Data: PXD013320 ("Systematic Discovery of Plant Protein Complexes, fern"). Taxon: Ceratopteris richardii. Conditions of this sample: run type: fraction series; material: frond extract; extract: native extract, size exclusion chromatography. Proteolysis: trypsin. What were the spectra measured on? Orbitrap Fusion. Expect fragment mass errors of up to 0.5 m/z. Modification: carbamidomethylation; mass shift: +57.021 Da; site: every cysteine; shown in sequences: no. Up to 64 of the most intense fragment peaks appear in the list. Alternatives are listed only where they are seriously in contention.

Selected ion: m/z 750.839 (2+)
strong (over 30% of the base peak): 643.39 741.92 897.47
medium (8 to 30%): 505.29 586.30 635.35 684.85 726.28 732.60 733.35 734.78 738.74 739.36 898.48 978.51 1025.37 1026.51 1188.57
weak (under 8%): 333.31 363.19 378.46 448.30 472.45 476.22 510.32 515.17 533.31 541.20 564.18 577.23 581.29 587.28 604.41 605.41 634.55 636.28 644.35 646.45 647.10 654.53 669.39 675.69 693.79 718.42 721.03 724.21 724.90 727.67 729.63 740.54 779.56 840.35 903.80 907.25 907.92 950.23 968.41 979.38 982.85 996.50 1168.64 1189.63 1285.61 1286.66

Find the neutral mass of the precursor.
Neutral mass = 2 × (m/z − 1.00728) = 1499.663 Da.

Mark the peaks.
333.31 y3, 476.22 b5, 505.29 y5, 515.17 b6-H2O, 533.31 b6, 586.30 b7-H2O, 604.41 b7, 643.39 y13^2+, 684.85 y14-H2O^2+, 739.36 y7, 741.92 prec-H2O^2+, 840.35 y8, 897.47 y9, 898.48 y9 isotope, 978.51 b11-H2O, 979.38 b11-H2O isotope, 996.50 b11, 1025.37 y11, 1026.51 y11 isotope, 1168.64 b13, 1188.57 y12, 1189.63 y12 isotope, 1285.61 y13

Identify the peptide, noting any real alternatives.
GGTPYGAGTYAGDGTR 99%

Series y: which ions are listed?
y3, y5, y7, y8, y9, y11, y12 and y13.